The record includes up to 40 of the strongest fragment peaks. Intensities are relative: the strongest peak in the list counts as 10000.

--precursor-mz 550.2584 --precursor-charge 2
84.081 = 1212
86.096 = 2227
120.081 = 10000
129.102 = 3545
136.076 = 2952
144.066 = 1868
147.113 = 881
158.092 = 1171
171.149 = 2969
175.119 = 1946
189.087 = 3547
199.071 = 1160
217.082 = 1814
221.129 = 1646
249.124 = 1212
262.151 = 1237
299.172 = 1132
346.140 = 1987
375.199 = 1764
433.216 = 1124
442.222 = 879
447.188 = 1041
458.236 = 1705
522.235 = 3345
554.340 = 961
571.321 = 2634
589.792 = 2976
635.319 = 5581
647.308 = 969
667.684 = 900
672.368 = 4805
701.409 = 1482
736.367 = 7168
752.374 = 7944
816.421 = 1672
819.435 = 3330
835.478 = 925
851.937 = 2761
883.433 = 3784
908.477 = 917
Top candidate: DTFTLM[+15.9949]AER, probability 0.99
Intensity explained: 63%
Backbone bonds with an ion: 6 of 8
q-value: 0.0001
Observed mass: 1098.502 Da
Order not fixed by the main ion series: D1-T2, A7-E8
Explained peaks:
120.081: F immonium
736.367: y6
635.319: y5
672.368: y6-64
883.433: y7
189.087: a2
522.235: y4
819.435: y7-64
571.321: y5-64
86.096: L/I immonium
346.140: b3-18
175.119: y1
217.082: b2
375.199: y3
458.236: y4-64
221.129: int. TF-28
249.124: int. TF
158.092: y1-17
199.071: b2-18
433.216: y7-18^2
447.188: b4-18
442.222: y7^2

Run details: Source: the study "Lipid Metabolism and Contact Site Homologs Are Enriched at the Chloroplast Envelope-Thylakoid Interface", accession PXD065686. The specimen is from Lathyrus oleraceus. Conditions of this sample: material: chloroplast membrane fraction; extract: sucrose gradient membrane fraction, in-gel tryptic digest. Proteins were cut into peptides with trypsin. Spectrometer: Orbitrap Eclipse.